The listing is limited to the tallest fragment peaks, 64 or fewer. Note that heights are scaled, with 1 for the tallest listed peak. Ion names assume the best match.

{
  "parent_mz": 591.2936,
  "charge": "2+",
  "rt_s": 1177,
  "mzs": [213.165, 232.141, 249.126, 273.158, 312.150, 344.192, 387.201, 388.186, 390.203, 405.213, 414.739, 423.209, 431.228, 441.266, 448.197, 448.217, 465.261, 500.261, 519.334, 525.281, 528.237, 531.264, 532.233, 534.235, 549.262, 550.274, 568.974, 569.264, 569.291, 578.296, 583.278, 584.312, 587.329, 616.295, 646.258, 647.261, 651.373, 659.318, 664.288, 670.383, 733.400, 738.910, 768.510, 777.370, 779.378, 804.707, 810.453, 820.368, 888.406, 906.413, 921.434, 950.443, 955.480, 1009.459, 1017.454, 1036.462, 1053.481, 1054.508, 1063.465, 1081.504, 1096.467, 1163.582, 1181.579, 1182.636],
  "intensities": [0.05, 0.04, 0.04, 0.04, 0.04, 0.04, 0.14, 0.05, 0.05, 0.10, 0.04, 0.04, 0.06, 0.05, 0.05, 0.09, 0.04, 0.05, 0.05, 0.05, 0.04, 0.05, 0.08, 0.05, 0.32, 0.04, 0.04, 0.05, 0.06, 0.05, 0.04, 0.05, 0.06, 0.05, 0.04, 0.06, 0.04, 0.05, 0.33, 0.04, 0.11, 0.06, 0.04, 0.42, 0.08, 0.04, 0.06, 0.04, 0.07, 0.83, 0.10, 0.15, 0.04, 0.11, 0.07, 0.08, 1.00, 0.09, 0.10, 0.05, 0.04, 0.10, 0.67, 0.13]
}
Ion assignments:
1053.481,y9
906.413,y8
1181.579,precursor
777.370,y7
664.288,y6
549.262,y5
950.443,b8
387.201,b3-H2O
405.213,b3
448.217,y4
532.233,y5-NH3
1036.462,y9-NH3
888.406,y8-H2O
647.261,y6-NH3
388.186,b3-NH3
390.203,FEL internal
616.295,b5-NH3
232.141,y2
Suggested sequence: KFELDTTDGR - almost certain
Modifications: none | Formula: C50H80N14O19 | Theoretical neutral mass: 1180.5724 Da | Error: +0.2 ppm | Intensity explained: 64% | Cleavages seen: 7 of 9 | Protein match: Queuine tRNA-ribosyltransferase (tgt, P0A849) | Location: 2-11 | Neutral mass: 1180.573 Da | Order taken from the database: T7-D8, G9-R10

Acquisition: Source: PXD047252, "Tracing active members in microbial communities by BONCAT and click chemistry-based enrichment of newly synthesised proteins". Organisms in this study: Saccharomyces cerevisiae and Escherichia coli str. K-12 substr. W3110. Sample details: extract: newly synthesised protein eluate (amino acid-blocked streptavidin beads). Protease for the digest: trypsin. Mass spectrometer used: Bruker Daltonics timsTOF series.